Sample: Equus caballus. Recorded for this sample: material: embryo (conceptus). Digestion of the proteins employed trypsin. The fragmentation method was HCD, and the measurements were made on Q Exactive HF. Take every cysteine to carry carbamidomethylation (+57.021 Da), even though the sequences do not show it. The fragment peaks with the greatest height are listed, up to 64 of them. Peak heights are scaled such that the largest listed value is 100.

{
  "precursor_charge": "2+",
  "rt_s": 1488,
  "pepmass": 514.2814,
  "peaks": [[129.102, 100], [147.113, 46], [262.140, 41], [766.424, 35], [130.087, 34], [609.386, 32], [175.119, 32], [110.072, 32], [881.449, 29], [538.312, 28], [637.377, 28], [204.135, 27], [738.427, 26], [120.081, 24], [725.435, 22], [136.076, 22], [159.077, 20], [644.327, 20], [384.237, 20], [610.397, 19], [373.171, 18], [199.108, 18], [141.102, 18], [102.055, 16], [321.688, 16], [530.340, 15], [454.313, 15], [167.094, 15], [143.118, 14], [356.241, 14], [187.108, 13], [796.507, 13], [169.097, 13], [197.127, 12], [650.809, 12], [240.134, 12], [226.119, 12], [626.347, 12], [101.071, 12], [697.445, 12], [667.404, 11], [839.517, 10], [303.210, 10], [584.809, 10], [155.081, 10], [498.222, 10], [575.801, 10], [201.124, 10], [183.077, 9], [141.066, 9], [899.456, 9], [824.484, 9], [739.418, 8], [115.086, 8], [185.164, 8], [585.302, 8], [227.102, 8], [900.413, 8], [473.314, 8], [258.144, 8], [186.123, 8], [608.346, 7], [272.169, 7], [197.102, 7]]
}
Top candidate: GRGIPGVEDK (prob. 0.99)
Elemental formula: C43H74N14O15
Monoisotopic mass: 1026.5458 Da
Error: +2.4 ppm
Share of listed intensity explained: 45%
From protein: Transketolase (TKT, A0A9L0SW60)
Protein positions: 245-254
Precursor neutral mass: 1026.548 Da
Ion assignments:
E immonium: 102.055
y1-H2O: 129.102
y1-NH3: 130.087
y1: 147.113
b2-NH3: 197.102
y2: 262.140
a4: 356.241
y3-H2O: 373.171
b4: 384.237
internal-PGVED: 498.222
b6: 538.312
a7: 609.386
b7: 637.377
y6: 644.327
a8: 738.427
b8: 766.424
b9: 881.449